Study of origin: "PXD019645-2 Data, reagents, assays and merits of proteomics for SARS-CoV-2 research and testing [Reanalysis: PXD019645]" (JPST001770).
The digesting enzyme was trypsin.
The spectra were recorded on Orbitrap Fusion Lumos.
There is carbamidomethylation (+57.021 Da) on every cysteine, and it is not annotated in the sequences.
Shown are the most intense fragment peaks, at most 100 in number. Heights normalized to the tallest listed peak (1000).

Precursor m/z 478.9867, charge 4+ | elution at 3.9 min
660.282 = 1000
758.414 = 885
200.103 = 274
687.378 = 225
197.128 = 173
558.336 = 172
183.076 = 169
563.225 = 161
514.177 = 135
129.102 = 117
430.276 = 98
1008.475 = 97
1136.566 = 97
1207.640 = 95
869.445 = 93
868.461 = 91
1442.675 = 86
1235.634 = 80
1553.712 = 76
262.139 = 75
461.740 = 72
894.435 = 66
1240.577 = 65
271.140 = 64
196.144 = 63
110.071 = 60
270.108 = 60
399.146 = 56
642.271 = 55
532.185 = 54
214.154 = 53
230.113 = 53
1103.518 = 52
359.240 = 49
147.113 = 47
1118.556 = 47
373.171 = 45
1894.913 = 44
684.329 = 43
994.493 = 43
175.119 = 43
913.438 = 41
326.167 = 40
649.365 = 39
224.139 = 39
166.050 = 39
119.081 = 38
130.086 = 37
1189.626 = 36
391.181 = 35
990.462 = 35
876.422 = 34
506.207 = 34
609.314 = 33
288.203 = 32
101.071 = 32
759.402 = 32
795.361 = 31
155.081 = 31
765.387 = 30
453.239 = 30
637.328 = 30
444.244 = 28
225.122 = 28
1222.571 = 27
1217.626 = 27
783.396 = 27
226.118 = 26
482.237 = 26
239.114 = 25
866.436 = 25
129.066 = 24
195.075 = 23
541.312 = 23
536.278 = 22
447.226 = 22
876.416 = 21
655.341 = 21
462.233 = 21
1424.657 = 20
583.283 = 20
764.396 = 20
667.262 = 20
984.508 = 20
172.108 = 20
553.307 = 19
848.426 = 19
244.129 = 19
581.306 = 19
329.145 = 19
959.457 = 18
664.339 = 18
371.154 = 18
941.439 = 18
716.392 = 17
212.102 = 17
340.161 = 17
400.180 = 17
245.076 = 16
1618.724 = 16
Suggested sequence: QLTQTTHTDKVPGDEDK (confident, 99%)
Chemical formula: C79H129N23O32
Calculated mass: 1911.9174 Da
Backbone bonds with an ion: 9 of 16
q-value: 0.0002
Residues whose order the peaks leave open: Q1-Q4, T8-V11
Peaks accounted for: 101.071 a1, 110.071 H immonium, 129.102 y1-H2O, 130.086 y1-NH3, 147.113 y1, 214.154 a2, 224.139 b2-H2O, 225.122 b2-NH3, 244.129 y2-H2O, 262.139 y2, 270.108 internal-PGD, 326.167 b3-NH3, 340.161 internal-TTH, 373.171 y3-H2O, 391.181 y3, 444.244 internal-LTQT, 447.226 b8-H2O++, 482.237 internal-HTDK, 506.207 y4, 514.177 internal-PGDED, 563.225 y5, 642.271 y6-H2O, 655.341 b6-H2O, 660.282 y6, 894.435 b8-NH3, 1008.475 b9-H2O, 1103.518 y10, 1136.566 b10-H2O, 1222.571 y11-H2O, 1235.634 b11-H2O, 1240.577 y11, 1424.657 y13-H2O, 1442.675 y13, 1553.712 y14-NH3